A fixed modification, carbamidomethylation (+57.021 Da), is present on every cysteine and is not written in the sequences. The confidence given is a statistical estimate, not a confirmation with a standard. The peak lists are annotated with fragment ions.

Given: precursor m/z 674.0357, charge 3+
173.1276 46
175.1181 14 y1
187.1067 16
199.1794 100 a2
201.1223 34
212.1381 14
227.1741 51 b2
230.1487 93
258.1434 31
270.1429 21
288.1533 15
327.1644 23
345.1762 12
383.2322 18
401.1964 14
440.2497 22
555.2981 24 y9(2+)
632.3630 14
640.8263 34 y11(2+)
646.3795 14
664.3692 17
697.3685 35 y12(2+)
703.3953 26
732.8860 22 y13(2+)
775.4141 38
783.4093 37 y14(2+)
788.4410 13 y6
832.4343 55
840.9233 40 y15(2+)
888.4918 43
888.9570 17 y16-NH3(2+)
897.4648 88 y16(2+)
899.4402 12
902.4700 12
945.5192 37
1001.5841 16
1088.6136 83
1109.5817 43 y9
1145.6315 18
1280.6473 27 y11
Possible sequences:
- LILDTAIGNPSHCLNLLR (99%)
PTMs: only the fixed ones
Formula: C88H150N26O26S
Monoisotopic mass: 2019.0935 Da
Matched intensity: 42%
Backbone bonds with an ion: 9 of 17
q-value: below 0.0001
Measured neutral mass: 2019.085 Da

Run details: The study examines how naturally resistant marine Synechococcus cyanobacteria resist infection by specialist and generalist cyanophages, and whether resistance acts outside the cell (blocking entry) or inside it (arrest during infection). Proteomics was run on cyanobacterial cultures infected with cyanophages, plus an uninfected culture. Sample conditions: organism: Synechococcus; treatment: cyanophage infection. The digest was prepared with trypsin. Fragmentation was carried out by HCD, with Q Exactive as the instrument.